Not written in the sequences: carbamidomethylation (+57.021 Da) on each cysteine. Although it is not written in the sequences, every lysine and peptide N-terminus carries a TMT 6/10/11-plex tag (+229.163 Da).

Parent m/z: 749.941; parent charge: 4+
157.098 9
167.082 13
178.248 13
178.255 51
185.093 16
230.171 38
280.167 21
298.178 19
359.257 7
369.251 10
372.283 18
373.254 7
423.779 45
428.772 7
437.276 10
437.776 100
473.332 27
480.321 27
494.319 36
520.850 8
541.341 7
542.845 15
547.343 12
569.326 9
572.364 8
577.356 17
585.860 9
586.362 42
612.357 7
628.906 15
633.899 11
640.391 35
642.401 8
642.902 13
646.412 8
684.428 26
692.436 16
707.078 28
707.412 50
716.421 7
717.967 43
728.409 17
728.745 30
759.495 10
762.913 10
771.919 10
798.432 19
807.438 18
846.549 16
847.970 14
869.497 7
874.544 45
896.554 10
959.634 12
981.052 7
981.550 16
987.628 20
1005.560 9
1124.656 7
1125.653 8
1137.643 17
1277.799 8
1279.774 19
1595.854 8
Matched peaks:
  157.098 PS-CO internal
  167.082 PS-H2O internal
  185.093 PS internal
  230.171 intact tag
  280.167 IPS-H2O internal
  298.178 IPS internal
  373.254 b3^2
  428.772 b4-H2O^2
  437.776 b4^2
  473.332 y2
  494.319 b5^2
  541.341 y8^2
  542.845 b6^2
  577.356 b7-H2O^2
  586.362 b7^2
  633.899 b8-H2O^2
  642.902 b8^2
  684.428 y4
  692.436 b9^2
  728.409 y11^2
  762.913 y12-H2O^2
  771.919 y12^2
  798.432 y13-H2O^2
  807.438 y13^2
  846.549 a4
  847.970 y14-H2O^2
  874.544 b4
  959.634 a5
  987.628 b5
  1005.560 y17^2
  1595.854 y13-H2O
Likeliest peptide: KGTEIPSLVASCP[+15.9949]TGAIRPNPK [0.35]

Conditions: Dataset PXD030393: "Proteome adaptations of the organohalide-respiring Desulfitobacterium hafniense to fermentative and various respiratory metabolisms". The sample is from Desulfitobacterium hafniense DCB-2. Conditions of this sample: strain: DCB-2; material: cells; extract: OFF-Gel peptide fraction; fraction: 12. Digestion protease: trypsin. Recorded with HCD fragmentation (instrument: Orbitrap Fusion Lumos).